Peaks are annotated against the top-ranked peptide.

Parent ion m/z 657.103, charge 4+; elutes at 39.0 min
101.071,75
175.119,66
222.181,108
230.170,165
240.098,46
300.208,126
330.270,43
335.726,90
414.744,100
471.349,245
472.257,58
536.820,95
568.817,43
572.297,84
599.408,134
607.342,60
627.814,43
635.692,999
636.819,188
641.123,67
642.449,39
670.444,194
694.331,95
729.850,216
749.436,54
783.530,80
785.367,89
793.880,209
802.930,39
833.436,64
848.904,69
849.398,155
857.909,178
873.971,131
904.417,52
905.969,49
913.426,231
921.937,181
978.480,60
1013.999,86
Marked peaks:
m/z 175.119: y1
m/z 414.744: y7²⁺
m/z 472.257: y8²⁺
m/z 572.297: y10²⁺
m/z 636.819: y11²⁺
m/z 694.331: y12²⁺
m/z 729.850: y13²⁺
m/z 793.880: y14²⁺
m/z 857.909: y15²⁺
m/z 921.937: y16²⁺
m/z 978.480: y17²⁺
m/z 1013.999: y18²⁺
m/z 471.349: b2
m/z 599.408: b3
m/z 300.208: b3²⁺
m/z 670.444: b4
m/z 335.726: b4²⁺
m/z 783.530: b5
m/z 627.814: y11-H2O²⁺
m/z 785.367: y14-NH3²⁺
m/z 848.904: y15-H2O²⁺
m/z 849.398: y15-NH3²⁺
m/z 913.426: y16-NH3²⁺
m/z 833.436: b13-NH3²⁺
m/z 330.270: a1
m/z 642.449: a4
m/z 101.071: Q immonium
m/z 230.170: tag ion
Putative IDs:
1) K(+229.16)IQALQQQADEAEDRAQGLQR - 0.99
Modified residues: a TMT 6/10/11-plex tag on K1; Molecular formula: C106[13C]4H186N35[15N]O38; Share of listed intensity explained: 66%; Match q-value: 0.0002; Protein: Tropomyosin 4 (TPM4, A0ABI7YYA3); Organism: Felis catus; Observed mass: 2624.383 Da; Order not shown by the fragments: K1-I2, A12-E13, R15-Q20

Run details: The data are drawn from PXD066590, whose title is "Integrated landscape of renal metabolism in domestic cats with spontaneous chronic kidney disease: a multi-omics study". In terms of species, the sample is from Felis catus. Conditions of this sample: material: kidney medulla. The proteins had been digested by trypsin. Acquired on Orbitrap Fusion Lumos.